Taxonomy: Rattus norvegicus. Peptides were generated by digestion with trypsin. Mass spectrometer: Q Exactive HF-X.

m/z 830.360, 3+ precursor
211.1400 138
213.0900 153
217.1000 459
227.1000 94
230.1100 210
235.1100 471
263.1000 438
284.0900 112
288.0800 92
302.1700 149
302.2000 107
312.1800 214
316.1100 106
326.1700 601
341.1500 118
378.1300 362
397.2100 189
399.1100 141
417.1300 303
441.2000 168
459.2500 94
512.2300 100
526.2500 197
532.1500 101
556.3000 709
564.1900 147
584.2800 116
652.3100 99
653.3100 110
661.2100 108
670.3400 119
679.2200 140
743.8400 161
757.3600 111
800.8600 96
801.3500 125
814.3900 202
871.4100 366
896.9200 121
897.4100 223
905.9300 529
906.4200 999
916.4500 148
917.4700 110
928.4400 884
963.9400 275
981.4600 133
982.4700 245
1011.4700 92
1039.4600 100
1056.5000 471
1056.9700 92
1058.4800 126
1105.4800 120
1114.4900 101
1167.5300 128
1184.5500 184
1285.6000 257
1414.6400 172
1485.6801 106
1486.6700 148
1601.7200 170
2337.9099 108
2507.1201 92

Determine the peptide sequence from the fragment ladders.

With m/z 830.360 and charge 3+, the precursor has a neutral mass of 2488.058 Da.

Here is the y series, read from the C-terminus and starting from water plus a proton (19.018):
y2 312.1800: +293.1622 = a gap (could be H + R, in either order)
y3 459.2500: +147.0700 = F
y4 556.3000: +97.0500 = P
y5 670.3400: +114.0400 = N
y6 757.3600: +87.0200 = S
y7 814.3900: +57.0300 = G
y8 871.4100: +57.0200 = G
y9 928.4400: +57.0300 = G
y10 1056.5000: +128.0600 = Q
y11 1184.5500: +128.0500 = Q
y12 1285.6000: +101.0500 = T
y13 1414.6400: +129.0400 = E
y14 1485.6801: +71.0401 = A
Going from the last y ion to the whole peptide (MH+): 1003.39 = a gap, not read here

The b ions, taken from the N-terminus, build up from a proton (1.007):
b2 263.1000: +262.0927 = a gap (could be D + F, or M + M, in either order)
b3 378.1300: +115.0300 = D
b? 564.1900: +186.0600 = a gap (could be W, or A + D, or E + G, in either order)
b? 679.2200: +115.0300 = D

The complement of y 1485.6801 lies 325.17 from b 679.2200: a gap, not read here

What the steps support is <262.0927>D<186.0600>D<325.17>AETQQGGGSNPF<293.1622>; they leave the rest open.

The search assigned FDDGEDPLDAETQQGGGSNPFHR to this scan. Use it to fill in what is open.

262.0927: FD, 262.095 by calculation
186.0600: GE, 186.064 by calculation
325.17: PLD, 325.164 by calculation
293.1622: HR, 293.160 by calculation
Its calculated mass is 2488.053 Da, and the precursor gives 2488.058.

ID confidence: confident, 99%
Assignments: 235.1100 (a2) | 263.1000 (b2) | 288.0800 (int DDG) | 312.1800 (y2) | 326.1700 (int DPL) | 378.1300 (b3) | 397.2100 (int PLDA) | 441.2000 (int DPLD) | 459.2500 (y3) | 526.2500 (int PLDAE) | 556.3000 (y4) | 564.1900 (b5) | 653.3100 (y5-NH3) | 661.2100 (b6-H2O) | 670.3400 (y5) | 679.2200 (b6) | 757.3600 (y6) | 800.8600 (y15++) | 814.3900 (y7) | 871.4100 (y8) | 896.9200 (y17-H2O++) | 897.4100 (y17-NH3++) | 905.9300 (y17++) | 928.4400 (y9) | 1039.4600 (y10-NH3) | 1056.5000 (y10) | 1105.4800 (y21-NH3++) | 1167.5300 (y11-NH3) | 1184.5500 (y11) | 1285.6000 (y12) | 1414.6400 (y13) | 1485.6801 (y14)